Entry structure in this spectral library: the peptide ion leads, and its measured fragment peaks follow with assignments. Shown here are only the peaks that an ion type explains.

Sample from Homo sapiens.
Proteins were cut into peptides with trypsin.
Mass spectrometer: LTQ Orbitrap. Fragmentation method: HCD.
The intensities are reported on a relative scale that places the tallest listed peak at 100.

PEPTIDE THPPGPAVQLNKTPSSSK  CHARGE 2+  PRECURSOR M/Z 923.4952
239.11[28][b2+]  321.17[9][y3+]  323.17[6][int PGPA]
408.21[5][y4+]  487.27[6][y5-H2O+]  505.28[49][y5+]
519.30[6][int PPGPAV]  606.33[13][y6+]  678.90[6][y13++]
707.40[6][y14++]  734.40[5][y7+]  795.47[15][y16-H2O++]
795.93[15][y16-NH3++]  804.44[100][y16++]  848.45[6][y8+]
961.53[5][y9+]  1089.57[6][y10+]  1356.75[5][y13+]
1413.76[7][y14+]  1510.82[14][y15+]  1607.89[13][y16+]
1608.89[13][y16+ M+1]
Match probability: 99%